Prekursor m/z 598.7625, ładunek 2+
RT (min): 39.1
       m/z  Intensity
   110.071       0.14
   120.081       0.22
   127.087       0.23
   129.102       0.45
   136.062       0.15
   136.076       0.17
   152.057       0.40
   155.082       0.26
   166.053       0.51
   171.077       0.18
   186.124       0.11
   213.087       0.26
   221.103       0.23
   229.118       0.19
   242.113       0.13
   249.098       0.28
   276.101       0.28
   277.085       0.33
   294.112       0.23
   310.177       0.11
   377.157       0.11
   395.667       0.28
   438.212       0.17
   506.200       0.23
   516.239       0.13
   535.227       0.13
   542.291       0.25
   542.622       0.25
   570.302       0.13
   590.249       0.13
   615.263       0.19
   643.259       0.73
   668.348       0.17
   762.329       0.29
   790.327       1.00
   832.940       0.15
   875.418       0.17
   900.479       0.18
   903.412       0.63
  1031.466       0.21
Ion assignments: 166.053 (y1+ +M(+15.99)), 294.112 (y2+ +Q), 249.098 (b2+ +(-17.03)-QH), 377.157 (b3+ +Q), 506.200 (b4+ +E), 643.259 (b5+ +H), 790.327 (b6+ +F), 395.667 (b6++), 903.412 (b7+ +I), 1031.466 (b8+ +Q), 516.239 (b8++), 276.101 (y2-H2O+), 277.085 (y2-NH3+), 221.103 (a2+), 615.263 (a5+), 762.329 (a6+), 875.418 (a7+), 590.249 (prec-NH3++), 110.071 (Imm-H), 120.081 (Imm-F)
Best match: (-17.03)-QHQEHFIQM(+15.99)
ID confidence: 99%
Molecular formula: C52H73N15O16S
Theoretical neutral mass: 1195.5080 Da
Mass error: +2.0 ppm
Source protein: UV excision repair protein RAD23 homolog B (RAD23B, P54727)
Residues whose order the peaks leave open: Q1-H2

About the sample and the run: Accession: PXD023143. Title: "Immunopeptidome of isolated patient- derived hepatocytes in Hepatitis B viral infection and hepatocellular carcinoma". The sample originates from Homo sapiens. Sample details: extract: HLA-I bound peptides (immunoprecipitation). Enzyme: none (no digestion step). Peptides were fragmented with HCD and the spectra were recorded on Orbitrap Fusion Lumos.